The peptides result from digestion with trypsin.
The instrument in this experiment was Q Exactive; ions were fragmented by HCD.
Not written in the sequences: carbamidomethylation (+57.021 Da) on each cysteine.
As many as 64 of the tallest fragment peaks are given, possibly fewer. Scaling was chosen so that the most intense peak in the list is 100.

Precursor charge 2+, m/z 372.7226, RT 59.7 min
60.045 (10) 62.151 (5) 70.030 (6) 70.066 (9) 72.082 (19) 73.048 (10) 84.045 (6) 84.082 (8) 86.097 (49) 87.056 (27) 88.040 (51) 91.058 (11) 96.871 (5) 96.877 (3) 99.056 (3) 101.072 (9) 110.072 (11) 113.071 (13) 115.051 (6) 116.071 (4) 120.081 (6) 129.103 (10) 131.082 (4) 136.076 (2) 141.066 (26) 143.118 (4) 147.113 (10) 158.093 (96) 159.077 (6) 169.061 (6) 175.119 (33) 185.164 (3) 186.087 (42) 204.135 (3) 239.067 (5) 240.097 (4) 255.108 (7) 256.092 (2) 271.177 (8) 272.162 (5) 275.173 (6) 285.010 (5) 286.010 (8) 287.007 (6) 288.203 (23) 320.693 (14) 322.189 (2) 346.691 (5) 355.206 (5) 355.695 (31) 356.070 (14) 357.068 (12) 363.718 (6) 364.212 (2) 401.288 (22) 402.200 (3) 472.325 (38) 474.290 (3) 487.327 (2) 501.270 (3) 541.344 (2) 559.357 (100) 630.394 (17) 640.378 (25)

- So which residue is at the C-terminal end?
  R, that is, arginine.

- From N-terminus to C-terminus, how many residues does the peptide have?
  Number of residues: 7.

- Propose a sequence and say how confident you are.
  NASAIIR (very high, 99%)

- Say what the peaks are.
  y5 (559.36), a2 (158.09), L/I immonium (86.10), b2 (186.09), y4 (472.33), y1 (175.12), a1 (87.06), int AS-H2O (141.07), y2 (288.20), y3 (401.29), y6 (630.39), S immonium (60.05), y2-NH3 (271.18), b3-H2O (255.11), parent-H2O²⁺ (363.72), int AS (159.08), b2-NH3 (169.06), int SAI (272.16), int AS-CO (131.08), b3-NH3 (256.09), y5-H2O (541.34), parent-NH3²⁺ (364.21)

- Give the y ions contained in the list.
  y1, y2, y3, y4, y5 and y6.

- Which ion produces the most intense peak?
  m/z 559.357 is assigned as y5, that is, the last 5 residues (SAIIR), charge 1+.